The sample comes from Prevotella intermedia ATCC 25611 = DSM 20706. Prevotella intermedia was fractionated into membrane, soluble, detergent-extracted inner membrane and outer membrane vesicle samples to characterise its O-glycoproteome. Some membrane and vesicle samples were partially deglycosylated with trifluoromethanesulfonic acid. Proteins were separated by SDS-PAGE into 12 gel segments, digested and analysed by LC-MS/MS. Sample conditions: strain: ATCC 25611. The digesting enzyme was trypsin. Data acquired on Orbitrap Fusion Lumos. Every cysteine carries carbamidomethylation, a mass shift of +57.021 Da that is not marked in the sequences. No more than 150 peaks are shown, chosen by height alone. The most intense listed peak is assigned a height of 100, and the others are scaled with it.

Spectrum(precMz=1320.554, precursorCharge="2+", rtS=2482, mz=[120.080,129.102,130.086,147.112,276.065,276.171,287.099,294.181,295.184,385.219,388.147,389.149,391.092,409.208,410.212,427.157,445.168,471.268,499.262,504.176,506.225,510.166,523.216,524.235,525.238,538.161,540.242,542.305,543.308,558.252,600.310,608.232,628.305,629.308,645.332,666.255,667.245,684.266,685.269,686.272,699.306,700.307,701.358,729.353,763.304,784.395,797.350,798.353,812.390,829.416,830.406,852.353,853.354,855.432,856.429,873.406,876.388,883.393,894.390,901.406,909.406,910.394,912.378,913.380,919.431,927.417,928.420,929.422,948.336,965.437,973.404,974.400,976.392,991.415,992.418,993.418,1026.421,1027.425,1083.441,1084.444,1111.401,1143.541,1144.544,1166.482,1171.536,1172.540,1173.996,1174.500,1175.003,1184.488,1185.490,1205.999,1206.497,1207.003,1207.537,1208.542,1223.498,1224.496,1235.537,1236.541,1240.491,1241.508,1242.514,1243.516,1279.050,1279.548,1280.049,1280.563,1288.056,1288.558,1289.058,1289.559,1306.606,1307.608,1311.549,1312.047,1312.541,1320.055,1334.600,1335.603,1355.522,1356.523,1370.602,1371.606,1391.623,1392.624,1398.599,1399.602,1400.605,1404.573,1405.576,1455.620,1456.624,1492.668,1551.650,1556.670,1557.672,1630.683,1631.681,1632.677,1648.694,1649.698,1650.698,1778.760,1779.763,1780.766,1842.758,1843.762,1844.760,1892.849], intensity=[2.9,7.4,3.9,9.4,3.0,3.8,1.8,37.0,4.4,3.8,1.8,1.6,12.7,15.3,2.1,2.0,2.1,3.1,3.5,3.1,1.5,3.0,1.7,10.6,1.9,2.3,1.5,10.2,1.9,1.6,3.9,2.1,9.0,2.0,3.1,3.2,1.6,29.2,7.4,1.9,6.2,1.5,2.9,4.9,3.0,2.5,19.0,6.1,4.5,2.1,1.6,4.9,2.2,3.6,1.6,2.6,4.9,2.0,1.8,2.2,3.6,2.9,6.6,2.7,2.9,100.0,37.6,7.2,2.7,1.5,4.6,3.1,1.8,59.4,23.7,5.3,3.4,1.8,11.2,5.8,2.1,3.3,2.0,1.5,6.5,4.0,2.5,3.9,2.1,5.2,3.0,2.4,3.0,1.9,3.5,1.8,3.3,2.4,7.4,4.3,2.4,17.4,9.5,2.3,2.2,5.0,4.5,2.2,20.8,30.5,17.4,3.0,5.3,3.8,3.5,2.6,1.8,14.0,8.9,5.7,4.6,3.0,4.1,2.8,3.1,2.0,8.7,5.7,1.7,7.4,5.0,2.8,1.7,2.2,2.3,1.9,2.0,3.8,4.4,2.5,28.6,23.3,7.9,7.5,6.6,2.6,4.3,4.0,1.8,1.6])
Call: IDRNETM[+15.9949]DPFYGTGNDICDDFK as its M+1 isotope
How sure: very likely
Modified residues: oxidation on M7 | Formula: C111H163N29O42S2 | Share of listed intensity explained: 88% | Order not fixed by the main ion series: I1-D2
Peak annotations:
immonium F 120.080
y1-18 129.102
y1-17 130.086
y1 147.112
internal CD 276.065
y2-18 276.171
internal GND 287.099
y2 294.181
y2 iso1 295.184
b3 385.219
internal TGND 388.147
internal DIC 389.149
internal CDD 391.092
y3 409.208
y3 iso1 410.212
a4 471.268
b4 499.262
internal DICD 504.176
y4-18 506.225
internal DPFY 523.216
y4 524.235
y4 iso1 525.238
internal CDDF 538.161
a5 600.310
b5 628.305
b5 iso1 629.308
y5-18 666.255
y5-17 667.245
y5 684.266
y5 iso1 685.269
y5 iso2 686.272
a6 701.358
b6 729.353
y6 797.350
y6 iso1 798.353
b7-64 812.390
b7 876.388
y7 912.378
y7 iso1 913.380
b8-64 927.417
b8-64 iso1 928.420
b8-64 iso2 929.422
b8-18 973.404
b8-18 iso1 974.400
b8 991.415
b8 iso1 992.418
b8 iso2 993.418
y8 1026.421
y8 iso1 1027.425
y9 1083.441
y9 iso1 1084.444
y10-18 1166.482
b10-64 1171.536
b10-64 iso1 1172.540
y20-64^2 1173.996
y20-64^2 iso1 1174.500
y20-64^2 iso2 1175.003
y10 1184.488
y10 iso1 1185.490
y20^2 1205.999
y20^2 iso1 1206.497
y20^2 iso2 1207.003
a10 1207.537
a10 iso1 1208.542
y11-18 1223.498
y11-18 iso1 1224.496
b10 1235.537
b10 iso1 1236.541
y11 1241.508
y11 iso1 1242.514
y11 iso2 1243.516
p-64^2 1288.056
p-64^2 iso1 1288.558
p-64^2 iso2 1289.058
p-64^2 iso3 1289.559
p-17^2 1311.549
p-17^2 iso1 1312.047
p-17^2 iso2 1312.541
p^2 1320.055
b11-64 1334.600
b11-64 iso1 1335.603
a11 1370.602
a11 iso1 1371.606
b12-64 1391.623
b12-64 iso1 1392.624
b11 1398.599
b11 iso1 1399.602
b11 iso2 1400.605
y12 1404.573
y12 iso1 1405.576
b12 1455.620
b12 iso1 1456.624
b13-64 1492.668
y13 1551.650
b13 1556.670
b13 iso1 1557.672
y14-18 1630.683
y14-17 1631.681
y14-17 iso1 1632.677
y14 1648.694
y14 iso1 1649.698
y14 iso2 1650.698
b16-64 1778.760
b16-64 iso1 1779.763
b16-64 iso2 1780.766
b16 1842.758
b16 iso1 1843.762
b16 iso2 1844.760